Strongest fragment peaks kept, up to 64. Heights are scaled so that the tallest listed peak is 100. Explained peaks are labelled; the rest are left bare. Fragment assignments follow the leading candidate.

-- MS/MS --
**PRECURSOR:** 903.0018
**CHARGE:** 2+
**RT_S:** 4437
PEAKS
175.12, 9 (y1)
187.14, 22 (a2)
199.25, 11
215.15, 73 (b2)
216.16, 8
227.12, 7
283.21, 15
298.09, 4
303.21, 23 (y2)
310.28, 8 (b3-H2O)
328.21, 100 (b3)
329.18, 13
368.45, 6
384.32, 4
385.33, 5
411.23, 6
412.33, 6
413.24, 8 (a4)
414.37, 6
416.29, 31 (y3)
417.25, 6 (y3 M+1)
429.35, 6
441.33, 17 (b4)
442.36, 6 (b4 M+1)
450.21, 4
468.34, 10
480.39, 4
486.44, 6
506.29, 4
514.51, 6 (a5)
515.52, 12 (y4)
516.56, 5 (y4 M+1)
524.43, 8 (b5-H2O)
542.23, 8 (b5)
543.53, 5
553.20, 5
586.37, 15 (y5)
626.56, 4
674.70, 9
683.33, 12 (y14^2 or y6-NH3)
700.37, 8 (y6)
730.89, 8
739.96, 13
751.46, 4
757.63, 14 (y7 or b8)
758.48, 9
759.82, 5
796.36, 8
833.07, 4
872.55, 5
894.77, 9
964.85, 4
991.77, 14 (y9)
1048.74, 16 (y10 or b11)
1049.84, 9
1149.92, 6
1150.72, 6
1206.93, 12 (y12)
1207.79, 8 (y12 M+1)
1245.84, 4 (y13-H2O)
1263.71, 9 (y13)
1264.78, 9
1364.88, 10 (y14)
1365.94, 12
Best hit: TLLITGGTGSFGNAVIQR (confident)
Formula: C79H133N23O25 | Monoisotopic mass: 1803.9843 Da | Bonds covered: 12 of 17 | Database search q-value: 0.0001 | Measured neutral mass: 1803.989 Da | Order taken from the database: T1-L2, G7-G9, S10-G12

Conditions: The biological material was derived from Methylorubrum extorquens PA1. Recorded for this sample: strain: PA1; material: bacterial cells. Digest: trypsin. Measured on Orbitrap Fusion (HCD). Fragment m/z values are accurate only to about 0.5.